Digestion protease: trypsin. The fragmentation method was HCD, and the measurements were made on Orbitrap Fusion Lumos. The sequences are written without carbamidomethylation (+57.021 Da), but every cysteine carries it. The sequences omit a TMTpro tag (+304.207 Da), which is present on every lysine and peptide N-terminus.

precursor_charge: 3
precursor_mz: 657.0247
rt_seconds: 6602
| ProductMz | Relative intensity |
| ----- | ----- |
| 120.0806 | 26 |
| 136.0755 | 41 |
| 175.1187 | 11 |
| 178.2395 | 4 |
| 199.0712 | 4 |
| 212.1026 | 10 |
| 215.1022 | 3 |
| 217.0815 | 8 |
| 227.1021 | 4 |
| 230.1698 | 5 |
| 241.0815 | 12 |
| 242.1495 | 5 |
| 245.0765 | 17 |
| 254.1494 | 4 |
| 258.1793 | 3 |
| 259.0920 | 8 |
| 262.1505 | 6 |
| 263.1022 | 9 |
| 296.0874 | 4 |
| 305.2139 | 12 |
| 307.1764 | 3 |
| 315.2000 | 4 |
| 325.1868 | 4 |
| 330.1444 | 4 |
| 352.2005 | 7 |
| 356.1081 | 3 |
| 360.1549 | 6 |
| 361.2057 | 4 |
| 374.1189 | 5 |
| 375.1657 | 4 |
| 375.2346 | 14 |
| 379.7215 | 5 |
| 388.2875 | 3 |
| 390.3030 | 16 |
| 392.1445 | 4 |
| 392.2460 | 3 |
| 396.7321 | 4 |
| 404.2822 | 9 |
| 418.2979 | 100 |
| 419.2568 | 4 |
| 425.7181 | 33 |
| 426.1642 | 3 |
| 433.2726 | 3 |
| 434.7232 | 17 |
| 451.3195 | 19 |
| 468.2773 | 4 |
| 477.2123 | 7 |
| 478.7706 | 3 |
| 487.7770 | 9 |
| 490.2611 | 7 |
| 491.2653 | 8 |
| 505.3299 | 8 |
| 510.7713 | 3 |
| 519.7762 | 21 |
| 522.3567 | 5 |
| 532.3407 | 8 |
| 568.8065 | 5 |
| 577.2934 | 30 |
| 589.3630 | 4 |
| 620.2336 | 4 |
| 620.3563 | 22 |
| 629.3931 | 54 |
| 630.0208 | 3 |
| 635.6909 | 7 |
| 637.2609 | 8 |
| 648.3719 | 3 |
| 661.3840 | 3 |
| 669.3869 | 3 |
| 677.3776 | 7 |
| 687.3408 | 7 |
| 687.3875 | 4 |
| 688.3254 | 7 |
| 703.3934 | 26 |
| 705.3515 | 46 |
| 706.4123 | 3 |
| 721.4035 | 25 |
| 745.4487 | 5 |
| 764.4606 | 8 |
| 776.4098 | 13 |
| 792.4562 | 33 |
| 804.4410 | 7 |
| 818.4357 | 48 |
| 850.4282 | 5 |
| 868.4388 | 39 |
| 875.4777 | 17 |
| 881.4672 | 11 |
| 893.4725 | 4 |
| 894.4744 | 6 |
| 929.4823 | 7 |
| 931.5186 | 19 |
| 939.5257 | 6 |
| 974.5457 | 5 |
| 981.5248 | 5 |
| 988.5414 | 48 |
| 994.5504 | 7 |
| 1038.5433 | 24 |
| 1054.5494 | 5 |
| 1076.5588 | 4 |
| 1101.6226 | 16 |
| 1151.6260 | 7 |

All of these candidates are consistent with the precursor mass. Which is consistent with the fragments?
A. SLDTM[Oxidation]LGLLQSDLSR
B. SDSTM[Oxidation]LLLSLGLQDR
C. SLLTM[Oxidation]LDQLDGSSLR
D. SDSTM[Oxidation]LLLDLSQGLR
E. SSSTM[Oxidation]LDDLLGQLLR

A

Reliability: 0.99
Peaks accounted for:
818.4357,y7
988.5414,y9
705.3515,y6
868.4388,b5
577.2934,y5
703.3934,b4-18
721.4035,b4
1038.5433,b7
620.3563,b3
931.5186,y8
1101.6226,y10
375.2346,y3
305.2139,tag ion
175.1187,y1
505.3299,b2
687.3408,y6-18
1151.6260,b8
804.4410,b5-64
688.3254,y6-17
490.2611,y4
635.6909,parent-64^3+
262.1505,y2
850.4282,b5-18
974.5457,b7-64
981.5248,b6
392.2460,b1